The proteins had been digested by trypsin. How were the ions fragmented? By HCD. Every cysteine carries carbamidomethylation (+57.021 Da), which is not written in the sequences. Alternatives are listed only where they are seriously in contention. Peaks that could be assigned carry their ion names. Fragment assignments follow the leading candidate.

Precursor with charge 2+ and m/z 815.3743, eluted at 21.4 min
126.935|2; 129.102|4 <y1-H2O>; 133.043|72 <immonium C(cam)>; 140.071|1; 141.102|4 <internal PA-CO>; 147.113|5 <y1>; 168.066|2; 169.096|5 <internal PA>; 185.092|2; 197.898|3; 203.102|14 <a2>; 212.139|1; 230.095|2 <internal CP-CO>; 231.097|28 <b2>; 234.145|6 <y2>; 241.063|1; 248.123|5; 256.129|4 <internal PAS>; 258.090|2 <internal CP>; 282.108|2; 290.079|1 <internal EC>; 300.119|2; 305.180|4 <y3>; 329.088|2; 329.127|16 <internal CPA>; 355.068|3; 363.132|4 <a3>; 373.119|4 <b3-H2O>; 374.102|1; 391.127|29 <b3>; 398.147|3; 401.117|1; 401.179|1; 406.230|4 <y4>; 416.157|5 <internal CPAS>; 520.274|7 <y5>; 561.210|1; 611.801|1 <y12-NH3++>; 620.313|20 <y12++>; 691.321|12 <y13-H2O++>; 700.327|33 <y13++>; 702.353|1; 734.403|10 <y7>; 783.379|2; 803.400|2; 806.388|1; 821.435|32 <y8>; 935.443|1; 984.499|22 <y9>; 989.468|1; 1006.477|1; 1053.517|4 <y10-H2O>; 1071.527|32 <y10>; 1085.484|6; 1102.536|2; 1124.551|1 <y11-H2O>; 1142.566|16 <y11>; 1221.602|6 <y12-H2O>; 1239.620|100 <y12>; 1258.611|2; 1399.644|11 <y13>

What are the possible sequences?
TECPASYSLTNTASK (prob. 99%)